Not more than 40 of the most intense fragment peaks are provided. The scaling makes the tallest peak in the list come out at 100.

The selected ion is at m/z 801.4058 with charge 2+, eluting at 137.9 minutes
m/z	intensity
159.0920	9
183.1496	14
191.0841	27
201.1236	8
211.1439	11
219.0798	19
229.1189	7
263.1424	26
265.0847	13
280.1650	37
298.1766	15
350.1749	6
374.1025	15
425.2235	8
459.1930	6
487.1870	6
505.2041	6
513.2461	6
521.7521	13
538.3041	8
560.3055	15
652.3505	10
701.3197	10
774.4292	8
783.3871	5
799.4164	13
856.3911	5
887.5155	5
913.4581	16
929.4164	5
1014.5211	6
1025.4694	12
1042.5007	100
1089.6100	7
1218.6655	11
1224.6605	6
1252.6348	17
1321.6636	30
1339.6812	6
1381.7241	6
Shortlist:
- IPMPVNFNEPLSML [0.99]
Formula: C73H116N16O20S2
Mass error: -1.4 ppm
Intensity explained: 75%
Backbone bonds with an ion: 8 of 13
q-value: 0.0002
Observed mass: 1600.797 Da
Residues whose order the peaks leave open: I1-P2, M3-V5, P10-L11, M13-L14
Peak identities:
159.0920	9	unassigned
183.1496	14	a2
191.0841	27	SM-CO internal
201.1236	8	LS internal
211.1439	11	b2
219.0798	19	SM internal
229.1189	7	unassigned
263.1424	26	y2
265.0847	13	unassigned
280.1650	37	PLS-H2O internal
298.1766	15	PLS internal
350.1749	6	y3
374.1025	15	unassigned
425.2235	8	PMPV internal
459.1930	6	unassigned
487.1870	6	unassigned
505.2041	6	NFNE internal
513.2461	6	unassigned
521.7521	13	unassigned
538.3041	8	b5
560.3055	15	y5
652.3505	10	b6
701.3197	10	PVNFNE internal
774.4292	8	unassigned
783.3871	5	unassigned
799.4164	13	b7
856.3911	5	unassigned
887.5155	5	unassigned
913.4581	16	b8
929.4164	5	unassigned
1014.5211	6	unassigned
1025.4694	12	b9-NH3
1042.5007	100	b9
1089.6100	7	unassigned
1218.6655	11	unassigned
1224.6605	6	unassigned
1252.6348	17	b11
1321.6636	30	b12-H2O
1339.6812	6	b12
1381.7241	6	unassigned

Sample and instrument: Biological source: Cricetulus griseus. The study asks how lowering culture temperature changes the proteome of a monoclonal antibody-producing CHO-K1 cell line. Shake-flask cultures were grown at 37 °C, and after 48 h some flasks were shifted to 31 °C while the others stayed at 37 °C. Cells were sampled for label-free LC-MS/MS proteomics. Conditions of this sample: strain: CHO-K1 (monoclonal antibody producing); material: cells; medium: SFM-II; treatment: 37 °C (no shift). Proteins were subjected to digestion with trypsin. MS2 spectra: HCD, acquired on Orbitrap Eclipse.